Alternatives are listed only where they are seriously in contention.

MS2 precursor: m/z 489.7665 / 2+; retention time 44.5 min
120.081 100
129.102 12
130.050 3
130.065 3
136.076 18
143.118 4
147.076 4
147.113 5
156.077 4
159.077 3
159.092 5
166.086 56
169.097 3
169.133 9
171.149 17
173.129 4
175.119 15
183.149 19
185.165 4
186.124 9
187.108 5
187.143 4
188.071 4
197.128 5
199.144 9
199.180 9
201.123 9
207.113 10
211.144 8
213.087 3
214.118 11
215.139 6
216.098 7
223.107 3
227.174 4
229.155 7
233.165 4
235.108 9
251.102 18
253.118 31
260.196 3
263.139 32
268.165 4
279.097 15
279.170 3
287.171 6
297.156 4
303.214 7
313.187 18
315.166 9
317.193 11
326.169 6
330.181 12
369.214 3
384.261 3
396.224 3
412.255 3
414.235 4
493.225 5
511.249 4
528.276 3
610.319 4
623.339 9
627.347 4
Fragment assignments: [(166.086, "y1"), (253.118, "y2"), (199.144, "b2"), (313.187, "b3"), (412.255, "b4"), (627.347, "b7"), (235.108, "y2-H2O"), (610.319, "b7-NH3"), (171.149, "a2"), (384.261, "a4"), (214.118, "int. GGV"), (216.098, "int. TGG"), (297.156, "int. NVT-H2O"), (315.166, "int. NVT"), (414.235, "int. VNVT"), (120.081, "imm. F")]
Best hit: VVNVTGGVSF
Assignment confidence: 0.99
Modified residues: none
Molecular formula: C44H71N11O14
Precursor error: +0.3 ppm
Share of listed intensity explained: 45%
Bond coverage: 6 of 9
From protein: Alpha-aminoadipic semialdehyde synthase, mitochondrial (Aass, Q99K67)
Location: 673-682
Taxon: Mus musculus
Cleavage: one end was not made by the enzyme
Order taken from the database: T5-G7

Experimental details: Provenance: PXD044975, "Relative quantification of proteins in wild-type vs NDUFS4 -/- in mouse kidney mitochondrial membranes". Source species: Mus musculus. Recorded for this sample: material: kidney mitochondrial membranes; genotype: Ndufs4 knockout (-/-); health: Leigh syndrome model; time: age 4-5 weeks. The digesting enzyme was trypsin. Fragmentation: HCD; instrument: Q Exactive HF.